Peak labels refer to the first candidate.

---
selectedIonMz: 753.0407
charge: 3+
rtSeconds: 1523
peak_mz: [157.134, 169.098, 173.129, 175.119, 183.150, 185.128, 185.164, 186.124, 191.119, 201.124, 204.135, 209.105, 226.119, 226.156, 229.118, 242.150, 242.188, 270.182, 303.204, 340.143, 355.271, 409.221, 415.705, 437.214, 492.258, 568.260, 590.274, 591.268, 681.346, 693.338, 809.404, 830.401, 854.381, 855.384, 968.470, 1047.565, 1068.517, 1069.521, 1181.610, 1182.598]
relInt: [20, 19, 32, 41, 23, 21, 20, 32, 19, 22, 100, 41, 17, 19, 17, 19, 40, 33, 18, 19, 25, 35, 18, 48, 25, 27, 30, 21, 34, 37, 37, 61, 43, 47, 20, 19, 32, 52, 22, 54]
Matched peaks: y2 +GK at 204.14, y3 +V at 303.20, y7 at 693.34, y8 +H at 830.40, y8++ at 415.71, b2 +LD at 229.12, b4 +AH at 437.21, b5 +M at 568.26, b6 +L at 681.35, b7 +Q at 809.40, y2-H2O at 186.12, a2 at 201.12, a4 at 409.22, int(AHM) at 340.14
ID: LDAHMLQFEQTIHSSESVGK
How sure: 90%
Molecular formula: C97H153N27O33S; Calculated monoisotopic mass: 2256.0845 Da; Bonds covered: 9 of 19; Organism: Nitrospira moscoviensis; Observed mass: 2256.100 Da; Order taken from the database: L1-D2, A3-H4, F8-I12, S14-S17, G19-K20

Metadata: The sample was obtained from Nitrospira moscoviensis. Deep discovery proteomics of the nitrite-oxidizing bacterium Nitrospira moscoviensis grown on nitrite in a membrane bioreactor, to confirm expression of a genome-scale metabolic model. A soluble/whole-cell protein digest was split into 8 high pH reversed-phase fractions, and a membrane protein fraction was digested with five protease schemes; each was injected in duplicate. The peptides result from digestion with trypsin. Instrument used: Q Exactive.